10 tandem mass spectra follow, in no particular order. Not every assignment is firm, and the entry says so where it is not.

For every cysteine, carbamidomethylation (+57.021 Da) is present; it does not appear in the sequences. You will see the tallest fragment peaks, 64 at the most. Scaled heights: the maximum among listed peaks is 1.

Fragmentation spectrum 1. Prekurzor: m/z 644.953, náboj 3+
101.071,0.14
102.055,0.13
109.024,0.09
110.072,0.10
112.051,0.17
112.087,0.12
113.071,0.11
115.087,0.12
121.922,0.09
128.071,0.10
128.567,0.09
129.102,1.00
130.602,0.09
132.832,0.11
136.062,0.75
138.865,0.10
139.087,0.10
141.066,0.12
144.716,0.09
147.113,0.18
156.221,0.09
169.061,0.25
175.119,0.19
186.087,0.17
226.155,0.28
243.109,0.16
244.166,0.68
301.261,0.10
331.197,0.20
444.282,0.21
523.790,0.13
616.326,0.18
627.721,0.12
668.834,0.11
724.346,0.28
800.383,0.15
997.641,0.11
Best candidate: no reliable match
Observed mass: 1931.837 Da

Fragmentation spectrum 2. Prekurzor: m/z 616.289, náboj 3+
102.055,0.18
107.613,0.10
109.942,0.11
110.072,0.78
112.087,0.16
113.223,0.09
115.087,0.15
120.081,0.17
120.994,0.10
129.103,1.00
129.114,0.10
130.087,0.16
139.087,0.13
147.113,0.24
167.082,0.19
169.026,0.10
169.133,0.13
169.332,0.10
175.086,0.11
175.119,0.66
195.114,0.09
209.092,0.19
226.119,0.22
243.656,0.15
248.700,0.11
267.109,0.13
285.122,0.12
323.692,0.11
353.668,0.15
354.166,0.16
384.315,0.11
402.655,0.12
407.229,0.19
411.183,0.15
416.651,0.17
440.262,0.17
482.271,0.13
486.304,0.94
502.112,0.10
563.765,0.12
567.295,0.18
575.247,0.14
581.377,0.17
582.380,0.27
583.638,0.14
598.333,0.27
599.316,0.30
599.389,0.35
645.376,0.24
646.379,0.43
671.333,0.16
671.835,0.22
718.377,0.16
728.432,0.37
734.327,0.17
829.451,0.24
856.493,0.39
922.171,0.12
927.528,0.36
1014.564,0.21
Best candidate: none found
Observed mass: 1845.845 Da

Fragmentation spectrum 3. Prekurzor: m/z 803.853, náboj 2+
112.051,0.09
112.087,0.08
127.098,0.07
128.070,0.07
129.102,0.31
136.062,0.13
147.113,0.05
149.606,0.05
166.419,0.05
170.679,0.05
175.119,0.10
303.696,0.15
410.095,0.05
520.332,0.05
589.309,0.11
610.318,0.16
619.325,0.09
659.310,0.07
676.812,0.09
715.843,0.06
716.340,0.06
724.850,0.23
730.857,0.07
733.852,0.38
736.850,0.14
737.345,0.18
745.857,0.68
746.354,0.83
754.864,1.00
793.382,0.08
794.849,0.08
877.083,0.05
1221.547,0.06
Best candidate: no reliable match
Observed mass: 1605.691 Da

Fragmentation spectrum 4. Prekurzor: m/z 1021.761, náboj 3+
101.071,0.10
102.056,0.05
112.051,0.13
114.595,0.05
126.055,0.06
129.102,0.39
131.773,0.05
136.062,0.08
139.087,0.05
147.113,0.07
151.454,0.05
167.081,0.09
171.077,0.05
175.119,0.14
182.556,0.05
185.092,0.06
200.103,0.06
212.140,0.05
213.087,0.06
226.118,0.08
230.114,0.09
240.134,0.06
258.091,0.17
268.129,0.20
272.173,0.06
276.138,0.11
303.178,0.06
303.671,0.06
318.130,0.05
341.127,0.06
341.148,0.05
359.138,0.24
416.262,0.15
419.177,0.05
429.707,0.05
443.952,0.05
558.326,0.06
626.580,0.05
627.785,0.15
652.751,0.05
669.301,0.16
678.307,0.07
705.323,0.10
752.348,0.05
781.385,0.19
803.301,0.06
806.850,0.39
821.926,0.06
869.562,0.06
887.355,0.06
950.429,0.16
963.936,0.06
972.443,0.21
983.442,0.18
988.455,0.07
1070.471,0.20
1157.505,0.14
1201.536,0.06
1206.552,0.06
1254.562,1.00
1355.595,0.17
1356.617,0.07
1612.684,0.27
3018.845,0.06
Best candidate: no reliable match
Observed mass: 3062.261 Da

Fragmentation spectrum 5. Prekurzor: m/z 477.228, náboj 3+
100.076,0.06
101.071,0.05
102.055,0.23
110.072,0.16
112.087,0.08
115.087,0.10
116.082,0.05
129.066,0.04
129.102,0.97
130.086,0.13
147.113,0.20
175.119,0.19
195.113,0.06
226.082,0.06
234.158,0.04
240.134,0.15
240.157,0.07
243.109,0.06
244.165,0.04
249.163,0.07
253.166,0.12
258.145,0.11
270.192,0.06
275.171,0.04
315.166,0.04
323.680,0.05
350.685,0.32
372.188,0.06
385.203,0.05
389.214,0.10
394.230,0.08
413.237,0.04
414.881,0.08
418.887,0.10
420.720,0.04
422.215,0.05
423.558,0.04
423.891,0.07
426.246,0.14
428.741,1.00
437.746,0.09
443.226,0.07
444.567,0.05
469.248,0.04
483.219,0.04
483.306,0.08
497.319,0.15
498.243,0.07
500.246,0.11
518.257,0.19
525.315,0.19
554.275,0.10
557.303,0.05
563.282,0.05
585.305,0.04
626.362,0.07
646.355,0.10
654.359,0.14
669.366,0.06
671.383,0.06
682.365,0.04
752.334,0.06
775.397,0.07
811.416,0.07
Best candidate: no confident match
Observed mass: 1428.662 Da

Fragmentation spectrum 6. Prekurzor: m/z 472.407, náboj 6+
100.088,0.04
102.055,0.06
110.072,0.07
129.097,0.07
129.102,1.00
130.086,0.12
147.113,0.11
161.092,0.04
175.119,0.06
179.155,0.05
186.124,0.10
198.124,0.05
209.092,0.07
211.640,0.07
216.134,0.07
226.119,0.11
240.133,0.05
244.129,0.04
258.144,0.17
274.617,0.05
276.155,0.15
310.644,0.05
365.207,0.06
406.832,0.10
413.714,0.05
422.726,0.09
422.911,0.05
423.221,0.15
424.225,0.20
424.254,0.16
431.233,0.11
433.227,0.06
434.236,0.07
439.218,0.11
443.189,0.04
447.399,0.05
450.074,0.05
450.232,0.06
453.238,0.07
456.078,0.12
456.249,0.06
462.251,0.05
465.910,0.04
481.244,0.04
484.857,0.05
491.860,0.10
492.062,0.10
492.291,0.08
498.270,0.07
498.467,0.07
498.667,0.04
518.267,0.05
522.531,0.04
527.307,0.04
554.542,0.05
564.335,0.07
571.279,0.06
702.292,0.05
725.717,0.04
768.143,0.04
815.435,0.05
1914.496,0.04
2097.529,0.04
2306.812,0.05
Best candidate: no peptide assigned
Observed mass: 2828.398 Da

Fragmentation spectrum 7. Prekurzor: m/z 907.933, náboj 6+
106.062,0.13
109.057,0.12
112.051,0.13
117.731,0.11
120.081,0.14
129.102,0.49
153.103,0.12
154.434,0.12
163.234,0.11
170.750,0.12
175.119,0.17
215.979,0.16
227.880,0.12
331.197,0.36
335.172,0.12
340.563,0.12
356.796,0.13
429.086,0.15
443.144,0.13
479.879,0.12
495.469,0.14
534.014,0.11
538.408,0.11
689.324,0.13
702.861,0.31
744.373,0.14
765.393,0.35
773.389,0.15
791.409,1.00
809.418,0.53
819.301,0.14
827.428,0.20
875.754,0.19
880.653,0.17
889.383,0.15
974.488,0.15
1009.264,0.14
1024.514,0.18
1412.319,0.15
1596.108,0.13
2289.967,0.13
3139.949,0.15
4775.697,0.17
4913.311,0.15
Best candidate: none found
Observed mass: 5441.554 Da

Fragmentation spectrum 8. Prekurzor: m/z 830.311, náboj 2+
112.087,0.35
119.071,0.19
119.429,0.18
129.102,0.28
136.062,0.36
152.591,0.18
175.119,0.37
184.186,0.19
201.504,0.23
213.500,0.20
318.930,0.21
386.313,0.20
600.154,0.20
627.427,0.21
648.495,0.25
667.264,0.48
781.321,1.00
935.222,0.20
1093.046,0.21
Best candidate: none found
Observed mass: 1658.607 Da

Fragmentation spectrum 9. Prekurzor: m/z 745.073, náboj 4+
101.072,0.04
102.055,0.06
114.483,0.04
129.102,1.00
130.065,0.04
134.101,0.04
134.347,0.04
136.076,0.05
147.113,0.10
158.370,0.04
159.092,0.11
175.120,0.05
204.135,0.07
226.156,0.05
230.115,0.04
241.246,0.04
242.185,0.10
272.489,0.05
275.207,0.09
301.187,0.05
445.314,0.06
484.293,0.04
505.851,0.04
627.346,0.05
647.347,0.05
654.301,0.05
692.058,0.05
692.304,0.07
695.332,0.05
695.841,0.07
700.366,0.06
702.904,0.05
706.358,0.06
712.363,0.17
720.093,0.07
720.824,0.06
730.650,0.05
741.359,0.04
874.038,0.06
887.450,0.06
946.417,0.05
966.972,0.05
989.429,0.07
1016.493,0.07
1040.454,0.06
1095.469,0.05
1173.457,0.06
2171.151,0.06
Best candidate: unknown
Observed mass: 2976.263 Da

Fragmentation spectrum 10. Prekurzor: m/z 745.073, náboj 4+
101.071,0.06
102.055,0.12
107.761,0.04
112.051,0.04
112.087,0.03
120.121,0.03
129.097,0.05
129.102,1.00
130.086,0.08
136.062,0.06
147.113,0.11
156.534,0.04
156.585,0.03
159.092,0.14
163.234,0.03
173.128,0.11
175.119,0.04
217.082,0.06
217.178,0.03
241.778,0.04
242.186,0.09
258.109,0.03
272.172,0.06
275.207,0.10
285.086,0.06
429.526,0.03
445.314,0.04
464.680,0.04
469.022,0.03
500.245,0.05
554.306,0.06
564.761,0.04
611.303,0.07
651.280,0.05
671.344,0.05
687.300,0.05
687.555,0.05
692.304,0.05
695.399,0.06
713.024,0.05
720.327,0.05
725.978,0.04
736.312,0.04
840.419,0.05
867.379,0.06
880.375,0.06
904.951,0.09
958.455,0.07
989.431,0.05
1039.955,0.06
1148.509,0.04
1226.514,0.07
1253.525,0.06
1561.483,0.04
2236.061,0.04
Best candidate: not identified
Observed mass: 2976.263 Da

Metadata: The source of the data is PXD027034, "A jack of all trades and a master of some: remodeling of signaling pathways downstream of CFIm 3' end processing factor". Species of origin: Homo sapiens. The experiment used Q Exactive HF as its mass spectrometer.